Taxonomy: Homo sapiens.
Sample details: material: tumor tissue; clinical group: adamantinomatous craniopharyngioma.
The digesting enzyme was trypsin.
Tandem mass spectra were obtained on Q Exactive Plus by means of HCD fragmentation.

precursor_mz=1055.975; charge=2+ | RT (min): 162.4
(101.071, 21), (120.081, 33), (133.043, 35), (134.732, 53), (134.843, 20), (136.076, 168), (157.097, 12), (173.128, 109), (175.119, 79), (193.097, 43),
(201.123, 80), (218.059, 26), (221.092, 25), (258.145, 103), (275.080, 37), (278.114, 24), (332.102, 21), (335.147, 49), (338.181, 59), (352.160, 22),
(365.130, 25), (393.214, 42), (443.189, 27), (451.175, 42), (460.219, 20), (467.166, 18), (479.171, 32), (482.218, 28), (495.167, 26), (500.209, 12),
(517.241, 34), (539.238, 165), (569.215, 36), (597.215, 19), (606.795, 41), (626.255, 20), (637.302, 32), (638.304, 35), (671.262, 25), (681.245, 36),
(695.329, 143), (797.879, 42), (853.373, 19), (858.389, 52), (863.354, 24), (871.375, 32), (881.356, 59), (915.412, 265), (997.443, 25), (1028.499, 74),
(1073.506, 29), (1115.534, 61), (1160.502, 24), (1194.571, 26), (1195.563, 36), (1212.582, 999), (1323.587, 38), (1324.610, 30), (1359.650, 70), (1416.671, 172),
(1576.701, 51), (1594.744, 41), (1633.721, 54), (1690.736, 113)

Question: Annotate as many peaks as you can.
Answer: 120.081 [immonium F] | 133.043 [immonium C(cam)] | 136.076 [immonium Y] | 157.097 [internal-GV] | 173.128 [a2] | 175.119 [y1] | 193.097 [internal-GY-CO] | 201.123 [b2] | 218.059 [internal-GC(cam)] | 221.092 [internal-GY] | 258.145 [b3] | 275.080 [internal-GGC(cam)] | 278.114 [internal-GYG] | 332.102 [internal-GGC(cam)G] | 335.147 [y2] | 365.130 [internal-C(cam)GF] | 460.219 [b5-H2O] | 482.218 [y3] | 517.241 [b6-H2O] | 539.238 [y4] | 606.795 [y11^2+] | 638.304 [y5] | 695.329 [y6] | 858.389 [y7] | 881.356 [b9-H2O] | 915.412 [y8] | 1028.499 [y9] | 1115.534 [y10] | 1194.571 [y11-H2O] | 1195.563 [y11-NH3] | 1212.582 [y11] | 1359.650 [y12] | 1416.671 [y13] | 1576.701 [y14] | 1633.721 [y15] | 1690.736 [y16]

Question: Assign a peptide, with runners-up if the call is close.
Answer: SLGYGGC(cam)GFPSLGYGVGFC(cam)R
How sure: confident, 99%
Other possibilities: -

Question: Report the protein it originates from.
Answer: Keratin-associated protein 13-1 (KRTAP13-1, Q8IUC0), residues 129 to 148.

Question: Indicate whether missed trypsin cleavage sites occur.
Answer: No missed sites.

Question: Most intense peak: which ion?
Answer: It is y11 at m/z 1212.582: the last 11 residues (PSLGYGVGFCR), charge 1+.

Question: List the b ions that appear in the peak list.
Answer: b2 and b3.